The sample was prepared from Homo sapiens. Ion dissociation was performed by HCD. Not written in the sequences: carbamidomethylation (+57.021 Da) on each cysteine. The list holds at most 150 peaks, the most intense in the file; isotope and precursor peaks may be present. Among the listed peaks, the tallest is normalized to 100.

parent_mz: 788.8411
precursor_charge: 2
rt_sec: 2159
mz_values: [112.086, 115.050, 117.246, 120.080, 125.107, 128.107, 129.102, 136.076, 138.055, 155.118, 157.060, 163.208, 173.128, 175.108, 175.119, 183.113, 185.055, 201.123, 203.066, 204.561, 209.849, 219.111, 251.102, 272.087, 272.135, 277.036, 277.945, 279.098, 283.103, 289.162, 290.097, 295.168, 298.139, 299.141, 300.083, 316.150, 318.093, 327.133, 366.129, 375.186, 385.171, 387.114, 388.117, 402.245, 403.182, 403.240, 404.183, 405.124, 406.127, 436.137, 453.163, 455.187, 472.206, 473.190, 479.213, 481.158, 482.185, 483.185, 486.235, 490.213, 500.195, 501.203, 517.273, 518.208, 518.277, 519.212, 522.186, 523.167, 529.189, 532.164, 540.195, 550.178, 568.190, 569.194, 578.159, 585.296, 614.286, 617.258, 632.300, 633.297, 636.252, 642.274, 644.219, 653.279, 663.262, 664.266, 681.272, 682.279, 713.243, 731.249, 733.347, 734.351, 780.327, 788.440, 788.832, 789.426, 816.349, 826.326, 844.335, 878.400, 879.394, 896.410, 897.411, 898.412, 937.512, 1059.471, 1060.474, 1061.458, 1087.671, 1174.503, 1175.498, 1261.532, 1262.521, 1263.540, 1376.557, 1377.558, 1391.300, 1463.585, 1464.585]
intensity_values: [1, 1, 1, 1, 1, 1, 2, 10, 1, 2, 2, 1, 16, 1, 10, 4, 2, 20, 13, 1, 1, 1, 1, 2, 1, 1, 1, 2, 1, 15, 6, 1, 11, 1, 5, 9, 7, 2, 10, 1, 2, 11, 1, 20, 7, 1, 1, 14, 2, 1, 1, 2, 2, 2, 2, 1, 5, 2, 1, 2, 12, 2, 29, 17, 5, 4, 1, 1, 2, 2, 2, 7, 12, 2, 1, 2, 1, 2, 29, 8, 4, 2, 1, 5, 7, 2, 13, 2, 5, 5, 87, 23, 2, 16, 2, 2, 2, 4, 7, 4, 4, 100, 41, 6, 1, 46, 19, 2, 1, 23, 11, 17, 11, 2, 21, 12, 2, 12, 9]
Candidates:
- ISDSDYYTDDINR	confident
Modified residues: none
Elemental formula: C66H97N17O28
Calculated monoisotopic mass: 1575.6689 Da
Precursor error: -0.8 ppm
Intensity explained: 83%
Taxon: Homo sapiens
Order not shown by the fragments: none
Labelled peaks: 896.410 [y7+] | 733.347 [y6+] | 1059.471 [y8+] | 897.411 [y7+ isotope] | 517.273 [y4+] | 632.300 [y5+] | 1174.503 [y9+] | 734.351 [y6+ isotope] | 1376.557 [y11+] | 402.245 [y3+] | 201.123 [b2+] | 1060.474 [y8+ isotope] | 518.208 [b5+] | 1261.532 [y10+] | 173.128 [a2+] | 289.162 [y2+] | 405.124 [SDSD internal] | 681.272 [b6+] | 203.066 [SD internal] | 1463.585 [y12+] | 1377.558 [y11+ isotope] | 500.195 [b5-H2O+] | 1175.498 [y9+ isotope] | 298.139 [b3-H2O+] | 175.119 [y1+] | 136.076 [immonium Y] | 366.129 [SDY internal] | 316.150 [b3+] | 1464.585 [y12+ isotope] | 663.262 [b6-H2O+] | 403.182 [b4+] | 844.335 [b7+] | 318.093 [DSD internal] | 898.412 [y7+ 2nd isotope] | 290.097 [SDS internal] | 518.277 [y4+ isotope] | 653.279 [a6+] | 300.083 [DSD-H2O internal] | 826.326 [b7-H2O+] | 183.113 [b2-H2O+] | 878.400 [y7-H2O+] | 519.212 [b5+ isotope] | 385.171 [b4-H2O+] | 185.055 [SD-H2O internal] | 272.087 [SDS-H2O internal] | 529.189 [SDYY internal] | 501.203 [b5-H2O+ isotope] | 406.127 [SDSD internal isotope] | 780.327 [p-NH3++] | 490.213 [a5+] | 327.133 [YY internal] | 279.098 [DY internal] | 682.279 [b6+ isotope] | 664.266 [b6-H2O+ isotope] | 272.135 [y2-NH3+] | 251.102 [DY-CO internal] | 375.186 [a4+] | 614.286 [y5-H2O+] | 481.158 [DSDY internal] | 404.183 [b4+ isotope] | 299.141 [YY-CO internal] | 112.086 [immonium R-NH3]